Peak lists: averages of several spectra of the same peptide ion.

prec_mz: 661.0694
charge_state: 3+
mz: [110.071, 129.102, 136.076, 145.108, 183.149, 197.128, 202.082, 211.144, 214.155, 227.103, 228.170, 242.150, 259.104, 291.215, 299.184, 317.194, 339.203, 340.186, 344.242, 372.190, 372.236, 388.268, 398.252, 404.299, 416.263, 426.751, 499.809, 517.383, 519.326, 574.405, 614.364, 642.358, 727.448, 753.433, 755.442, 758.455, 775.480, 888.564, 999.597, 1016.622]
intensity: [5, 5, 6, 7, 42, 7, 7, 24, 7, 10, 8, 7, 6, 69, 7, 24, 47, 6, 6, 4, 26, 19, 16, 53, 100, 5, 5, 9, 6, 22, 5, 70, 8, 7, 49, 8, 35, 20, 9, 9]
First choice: [iTRAQ4plex]-ATVPEIPIQINSGLLK[iTRAQ4plex], confident
Molecular formula: C85[13C]6H157N21[15N]2O25
Theoretical neutral mass: 1980.1863 Da
Matched intensity: 91%
From protein: Serine-repeat antigen protein 6 (SERA6, Q9TY96)
Order not shown by the fragments: A1-T2, P4-E5, P7-I8, N11-S12
Marked peaks:
m/z 145.108: whole tag
m/z 183.149: int IP-CO
m/z 197.128: int VP
m/z 202.082: int NS
m/z 211.144: int IP
m/z 214.155: int IQ-CO
m/z 227.103: int PE
m/z 242.150: int IQ
m/z 259.104: int NSG
m/z 291.215: y_1
m/z 299.184: b_2-H2O
m/z 317.194: b_2
m/z 339.203: int PIQ
m/z 340.186: int PEI
m/z 372.190: int INSG
m/z 388.268: a_3
m/z 398.252: b_3-H2O
m/z 404.299: y_2
m/z 416.263: b_3
m/z 499.809: y_8-H2O²⁺
m/z 517.383: y_3
m/z 574.405: y_4
m/z 614.364: a_5
m/z 642.358: b_5
m/z 727.448: a_6
m/z 755.442: b_6
m/z 758.455: y_6-NH3
m/z 775.480: y_6
m/z 888.564: y_7
m/z 999.597: y_8-NH3
m/z 1016.622: y_8

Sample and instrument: The sample originates from Plasmodium falciparum. Fragment ions were generated by HCD.